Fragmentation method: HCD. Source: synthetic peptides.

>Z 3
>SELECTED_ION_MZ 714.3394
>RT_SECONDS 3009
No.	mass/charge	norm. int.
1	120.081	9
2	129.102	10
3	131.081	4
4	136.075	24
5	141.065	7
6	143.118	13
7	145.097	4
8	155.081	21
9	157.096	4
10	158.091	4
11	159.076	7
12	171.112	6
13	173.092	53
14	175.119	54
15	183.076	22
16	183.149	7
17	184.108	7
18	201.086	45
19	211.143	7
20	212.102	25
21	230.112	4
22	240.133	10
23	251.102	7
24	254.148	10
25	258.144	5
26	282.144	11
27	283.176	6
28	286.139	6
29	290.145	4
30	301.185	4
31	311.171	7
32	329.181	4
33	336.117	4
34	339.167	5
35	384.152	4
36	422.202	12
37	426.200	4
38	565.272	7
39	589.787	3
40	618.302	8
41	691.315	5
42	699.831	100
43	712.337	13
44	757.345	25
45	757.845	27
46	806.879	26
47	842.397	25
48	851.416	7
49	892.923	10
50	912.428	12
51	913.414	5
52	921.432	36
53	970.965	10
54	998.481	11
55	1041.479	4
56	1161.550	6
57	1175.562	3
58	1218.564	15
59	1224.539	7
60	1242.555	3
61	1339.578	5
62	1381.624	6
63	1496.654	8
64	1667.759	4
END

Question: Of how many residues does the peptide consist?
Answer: Residue count: 18.

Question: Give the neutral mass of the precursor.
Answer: 2139.996 Da, where the mass equals 3 times (m/z − 1.00728).

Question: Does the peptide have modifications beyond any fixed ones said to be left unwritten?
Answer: No reportable modification.

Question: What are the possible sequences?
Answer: EAVGTAVDYGYFRFFQDR (very high, 99%)

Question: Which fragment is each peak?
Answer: {"175.119": "y1", "290.145": "y2", "565.272": "y4", "712.337": "y5", "589.787": "y8++", "618.302": "y9++", "699.831": "y10++", "757.345": "y11++", "806.879": "y12++", "842.397": "y13++", "892.923": "y14++", "921.432": "y15++", "970.965": "y16++", "201.086": "b2", "158.091": "y1-NH3", "851.416": "y6-NH3", "998.481": "y7-NH3", "1161.550": "y8-NH3", "1218.564": "y9-NH3", "1381.624": "y10-NH3", "691.315": "y10-NH3++", "1496.654": "y11-NH3", "912.428": "y15-H2O++", "183.076": "b2-H2O", "282.144": "b3-H2O", "339.167": "b4-H2O", "173.092": "a2", "129.102": "int VG-CO", "131.081": "int GT-CO", "141.065": "int GT-H2O", "143.118": "int AV-CO", "157.096": "int VG", "159.076": "int GT", "171.112": "int AV", "212.102": "int GTA-H2O", "230.112": "int GTA", "240.133": "int VGT-H2O", "258.144": "int VGT", "286.139": "int AVD", "329.181": "int AVGT", "336.117": "int DYG", "384.152": "int YGY", "120.081": "immonium F", "136.075": "immonium Y", "757.845": "y11++ isotope"}

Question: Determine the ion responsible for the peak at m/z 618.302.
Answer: m/z 618.302: y9++, the last 9 residues (GYFRFFQDR), charge 2+.

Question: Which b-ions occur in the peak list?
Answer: b2.

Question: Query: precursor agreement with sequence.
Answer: Theoretical m/z 714.3411; mass error -2.3 ppm.

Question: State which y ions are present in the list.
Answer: y1, y2, y4, y5, y8, y9, y10, y11, y12, y13, y14, y15 and y16.